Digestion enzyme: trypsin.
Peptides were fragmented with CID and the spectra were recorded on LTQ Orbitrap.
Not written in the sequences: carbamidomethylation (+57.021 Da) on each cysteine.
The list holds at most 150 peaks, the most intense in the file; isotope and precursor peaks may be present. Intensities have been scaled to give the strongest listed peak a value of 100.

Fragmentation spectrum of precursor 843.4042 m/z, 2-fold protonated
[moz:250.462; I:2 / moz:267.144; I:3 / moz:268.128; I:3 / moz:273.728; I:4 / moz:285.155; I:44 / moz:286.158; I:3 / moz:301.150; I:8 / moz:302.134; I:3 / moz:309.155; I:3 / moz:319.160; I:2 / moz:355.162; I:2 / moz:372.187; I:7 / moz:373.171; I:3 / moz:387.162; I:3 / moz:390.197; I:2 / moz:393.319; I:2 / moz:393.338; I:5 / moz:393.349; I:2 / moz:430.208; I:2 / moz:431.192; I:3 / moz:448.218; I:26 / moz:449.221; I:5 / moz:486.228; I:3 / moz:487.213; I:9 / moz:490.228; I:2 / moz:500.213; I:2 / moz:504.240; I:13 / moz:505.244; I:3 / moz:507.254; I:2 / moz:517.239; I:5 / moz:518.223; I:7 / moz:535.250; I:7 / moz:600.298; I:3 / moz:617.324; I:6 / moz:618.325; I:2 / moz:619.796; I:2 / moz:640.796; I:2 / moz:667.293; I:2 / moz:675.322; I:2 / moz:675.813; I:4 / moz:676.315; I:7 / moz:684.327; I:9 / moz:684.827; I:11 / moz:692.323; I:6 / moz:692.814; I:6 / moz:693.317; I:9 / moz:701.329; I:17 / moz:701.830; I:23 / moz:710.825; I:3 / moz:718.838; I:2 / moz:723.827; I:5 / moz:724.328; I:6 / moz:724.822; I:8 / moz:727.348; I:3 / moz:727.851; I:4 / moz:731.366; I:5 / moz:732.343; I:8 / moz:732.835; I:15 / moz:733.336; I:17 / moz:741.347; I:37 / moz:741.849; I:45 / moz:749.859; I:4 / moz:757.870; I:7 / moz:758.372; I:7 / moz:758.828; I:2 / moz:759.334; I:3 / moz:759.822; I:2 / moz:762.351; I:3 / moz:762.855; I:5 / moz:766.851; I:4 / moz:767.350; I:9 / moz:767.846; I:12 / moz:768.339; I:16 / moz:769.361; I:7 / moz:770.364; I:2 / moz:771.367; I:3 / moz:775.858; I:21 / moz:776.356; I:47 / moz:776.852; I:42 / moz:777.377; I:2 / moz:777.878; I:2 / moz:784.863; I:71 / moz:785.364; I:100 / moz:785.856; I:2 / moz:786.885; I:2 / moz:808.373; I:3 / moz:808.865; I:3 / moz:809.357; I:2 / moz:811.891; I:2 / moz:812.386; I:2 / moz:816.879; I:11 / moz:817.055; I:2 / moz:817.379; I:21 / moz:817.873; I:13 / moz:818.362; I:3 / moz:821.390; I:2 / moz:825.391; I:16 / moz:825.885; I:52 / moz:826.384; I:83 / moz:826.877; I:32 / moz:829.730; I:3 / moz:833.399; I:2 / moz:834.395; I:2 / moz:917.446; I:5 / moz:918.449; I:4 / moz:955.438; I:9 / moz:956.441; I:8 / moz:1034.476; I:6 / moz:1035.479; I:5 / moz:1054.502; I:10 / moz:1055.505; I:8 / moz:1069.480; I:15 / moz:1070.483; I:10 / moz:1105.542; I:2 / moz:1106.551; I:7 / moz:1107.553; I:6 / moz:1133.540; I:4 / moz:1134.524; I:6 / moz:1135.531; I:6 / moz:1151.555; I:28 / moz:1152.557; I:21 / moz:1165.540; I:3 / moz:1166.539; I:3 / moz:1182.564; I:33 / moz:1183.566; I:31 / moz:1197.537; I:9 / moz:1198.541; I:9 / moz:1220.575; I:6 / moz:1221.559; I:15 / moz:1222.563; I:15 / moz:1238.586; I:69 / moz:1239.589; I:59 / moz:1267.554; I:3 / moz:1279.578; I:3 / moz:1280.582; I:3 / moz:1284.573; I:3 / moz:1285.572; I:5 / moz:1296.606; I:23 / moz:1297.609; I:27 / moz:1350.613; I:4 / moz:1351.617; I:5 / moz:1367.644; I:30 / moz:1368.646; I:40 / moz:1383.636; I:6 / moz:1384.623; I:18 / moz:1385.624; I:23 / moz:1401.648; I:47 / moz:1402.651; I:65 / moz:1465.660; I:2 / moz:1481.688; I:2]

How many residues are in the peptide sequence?
Peptide length = 15 residues.

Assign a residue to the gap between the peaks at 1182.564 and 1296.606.
Difference 114.042, in line with asparagine (N) (residue mass 114.043).

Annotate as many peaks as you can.
319.160: y3 +NSV; 390.197: y4 +A; 504.240: y5 +N; 617.324: y6 +L; 731.366: y7 +N; 917.446: y8 +W; 1054.502: y9 +H; 1151.555: y10 +P; 1238.586: y11 +S; 619.796: y11 2+; 1401.648: y12 +Y; 701.329: y12 2+; 757.870: y13 2+ +I; 285.155: b3 +NGI; 448.218: b4 +Y; 535.250: b5 +S; 769.361: b7 +PH; 955.438: b8 +W; 1069.480: b9 +N; 1182.564: b10 +L; 1296.606: b11 +N; 1367.644: b12 +A; 684.327: b12 2+; 1481.688: b13 +N; 741.347: b13 2+; 784.863: b14 2+ +S; 301.150: y3-H2O; 302.134: y3-NH3; 372.187: y4-H2O; 373.171: y4-NH3; 486.228: y5-H2O; 487.213: y5-NH3; 600.298: y6-NH3; 1133.540: y10-H2O; 1134.524: y10-NH3; 1220.575: y11-H2O; 1221.559: y11-NH3; 1383.636: y12-H2O; 1384.623: y12-NH3; 692.323: y12-H2O 2+; 692.814: y12-NH3 2+; 777.377: y14-H2O 2+; 267.144: b3-H2O; 268.128: b3-NH3; 430.208: b4-H2O; 431.192: b4-NH3; 517.239: b5-H2O; 518.223: b5-NH3; 1165.540: b10-NH3; 1279.578: b11-NH3; 1350.613: b12-NH3; 675.322: b12-H2O 2+; 675.813: b12-NH3 2+; 732.343: b13-H2O 2+; 732.835: b13-NH3 2+; 775.858: b14-H2O 2+; 776.356: b14-NH3 2+; 507.254: a5; 387.162: NANS internal; 286.158: b3 isotope; 449.221: b4 isotope; 505.244: y5 isotope; 618.325: y6 isotope; 684.827: b12 2+ isotope; 693.317: y12-NH3 2+ isotope; 701.830: y12 2+ isotope; 733.336: b13-NH3 2+ isotope; 741.849: b13 2+ isotope; 758.372: y13 2+ isotope; 770.364: b7 isotope; 776.852: b14-NH3 2+ isotope; 777.878: y14-H2O 2+ isotope; 785.364: b14 2+ isotope; 918.449: y8 isotope; 956.441: b8 isotope; 1055.505: y9 isotope; 1070.483: b9 isotope; 1135.531: y10-NH3 isotope; 1152.557: y10 isotope; 1166.539: b10-NH3 isotope; 1183.566: b10 isotope; 1222.563: y11-NH3 isotope; 1239.589: y11 isotope; 1280.582: b11-NH3 isotope; 1297.609: b11 isotope; 1351.617: b12-NH3 isotope; 1368.646: b12 isotope; 1385.624: y12-NH3 isotope; 1402.651: y12 isotope

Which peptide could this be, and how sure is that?
- NGIYSPHWNLNANSV [99%]

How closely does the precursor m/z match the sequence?
The deviation from the calculated m/z of 843.4052 is -1.1 ppm.

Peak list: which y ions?
y3, y4, y5, y6, y7, y8, y9, y10, y11, y12 and y13.

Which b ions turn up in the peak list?
b3, b4, b5, b7, b8, b9, b10, b11, b12, b13 and b14.